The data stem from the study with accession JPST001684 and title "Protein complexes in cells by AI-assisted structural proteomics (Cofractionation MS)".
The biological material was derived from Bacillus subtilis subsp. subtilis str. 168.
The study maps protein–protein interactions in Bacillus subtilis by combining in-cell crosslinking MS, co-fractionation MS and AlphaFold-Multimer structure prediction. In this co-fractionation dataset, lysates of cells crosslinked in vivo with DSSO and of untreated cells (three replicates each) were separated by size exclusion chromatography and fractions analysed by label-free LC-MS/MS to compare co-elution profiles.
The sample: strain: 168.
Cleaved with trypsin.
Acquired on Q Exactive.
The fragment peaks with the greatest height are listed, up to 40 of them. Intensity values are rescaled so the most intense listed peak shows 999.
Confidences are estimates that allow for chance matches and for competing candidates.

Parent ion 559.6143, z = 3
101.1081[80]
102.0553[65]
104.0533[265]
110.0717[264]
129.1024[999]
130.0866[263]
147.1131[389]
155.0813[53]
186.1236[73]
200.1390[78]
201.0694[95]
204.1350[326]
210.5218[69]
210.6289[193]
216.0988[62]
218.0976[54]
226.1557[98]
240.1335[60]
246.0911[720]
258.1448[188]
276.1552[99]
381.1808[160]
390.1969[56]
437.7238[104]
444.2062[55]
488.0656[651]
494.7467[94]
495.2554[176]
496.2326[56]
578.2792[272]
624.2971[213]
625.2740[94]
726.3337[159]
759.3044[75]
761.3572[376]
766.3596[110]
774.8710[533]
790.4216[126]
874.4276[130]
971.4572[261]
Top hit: KPGMSRDDLVSTNEK (firm, 99%)
Modified residues: none; Bonds covered: 7 of 14; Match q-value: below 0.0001; Residues whose order the peaks leave open: G3-D8, L9-V10, S11-T12
Fragment annotation: 147.11 is y1; 276.16 is y2; 390.20 is y3; 578.28 is y5; 774.87 is y14++; 226.16 is b2; 444.21 is b8++; 129.10 is y1-H2O; 130.09 is y1-NH3; 258.14 is y2-H2O; 766.36 is y14-NH3++; 101.11 is a1; 102.06 is Imm-E; 104.05 is Imm-M